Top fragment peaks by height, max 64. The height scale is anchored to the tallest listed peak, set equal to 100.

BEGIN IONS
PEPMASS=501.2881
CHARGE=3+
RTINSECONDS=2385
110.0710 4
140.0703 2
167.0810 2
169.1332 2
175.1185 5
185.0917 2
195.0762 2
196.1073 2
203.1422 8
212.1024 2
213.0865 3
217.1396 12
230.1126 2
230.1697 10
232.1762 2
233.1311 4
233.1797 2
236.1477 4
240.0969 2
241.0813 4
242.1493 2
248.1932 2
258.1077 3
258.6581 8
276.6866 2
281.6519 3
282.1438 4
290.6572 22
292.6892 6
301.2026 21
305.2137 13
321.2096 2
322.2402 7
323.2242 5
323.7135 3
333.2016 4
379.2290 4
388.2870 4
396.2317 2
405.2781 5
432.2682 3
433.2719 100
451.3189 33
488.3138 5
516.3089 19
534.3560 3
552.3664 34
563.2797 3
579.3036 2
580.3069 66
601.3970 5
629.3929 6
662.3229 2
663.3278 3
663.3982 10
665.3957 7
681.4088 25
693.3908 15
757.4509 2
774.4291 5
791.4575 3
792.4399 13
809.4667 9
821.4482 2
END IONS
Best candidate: (tmtpro)-QM(ox)IQETK(tmtpro) - very strong, 99%
Mods: a TMTpro tag on the N-terminus, oxidation on M2 and a TMTpro tag on K7
Calculated mass: 1500.8467 Da
Share of listed intensity explained: 67%
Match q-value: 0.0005
Source protein: Laminin subunit alpha-5 (LAMA5, O15230)
Residues: 2849-2855
Protein's organism: Homo sapiens
Measured neutral mass: 1500.842 Da
Order taken from the database: none
Fragment annotation: 451.3189 (y1 +K(tmtpro)), 552.3664 (y2 +T), 276.6866 (y2^2), 681.4088 (y3 +E), 809.4667 (y4 +Q), 433.2719 (b1 +(tmtpro)-Q), 580.3069 (b2 +M(ox)), 693.3908 (b3 +I), 821.4482 (b4 +Q), 534.3560 (y2-H2O), 663.3982 (y3-H2O), 791.4575 (y4-H2O), 792.4399 (y4-NH3), 396.2317 (y4-H2O^2), 516.3089 (b2-CH4SO), 563.2797 (b2-NH3), 629.3929 (b3-CH4SO), 757.4509 (b4-CH4SO), 405.2781 (a1), 665.3957 (a3), 230.1126 (internal QE-CO), 240.0969 (internal QE-H2O), 242.1493 (internal IQ), 258.1077 (internal QE), 305.2137 (cleaved tag)

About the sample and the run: The biological material was derived from Homo sapiens. For digestion, trypsin was used. For these measurements the instrument was Orbitrap Exploris 480 and fragmentation was done by HCD.